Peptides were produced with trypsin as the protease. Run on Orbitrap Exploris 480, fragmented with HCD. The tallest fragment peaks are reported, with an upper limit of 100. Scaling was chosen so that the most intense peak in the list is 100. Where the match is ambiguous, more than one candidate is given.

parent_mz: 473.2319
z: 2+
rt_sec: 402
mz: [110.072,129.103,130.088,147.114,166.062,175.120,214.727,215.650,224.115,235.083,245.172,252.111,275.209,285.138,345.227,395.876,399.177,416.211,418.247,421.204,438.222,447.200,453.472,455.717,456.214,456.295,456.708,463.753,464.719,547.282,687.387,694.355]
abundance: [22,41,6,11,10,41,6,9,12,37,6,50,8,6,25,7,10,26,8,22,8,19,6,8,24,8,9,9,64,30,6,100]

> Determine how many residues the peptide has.
It has 7 residues.

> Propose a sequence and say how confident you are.
NHFEKDR 0.99

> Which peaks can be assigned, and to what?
[(694.36, "y5"), (464.72, "precursor-NH3(2+)"), (252.11, "b2"), (175.12, "y1"), (235.08, "b2-NH3"), (547.28, "y4"), (416.21, "y6(2+)"), (110.07, "H immonium"), (224.12, "a2"), (399.18, "b3"), (418.25, "y3"), (285.14, "int. HF")]

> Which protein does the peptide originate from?
ATP-dependent Clp protease ATP-binding subunit ClpA (clpA, A0A4P6HKV8, Solidesulfovibrio carbinolicus), residues 325 to 331.

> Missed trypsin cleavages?
1, on the C-terminal side of K5.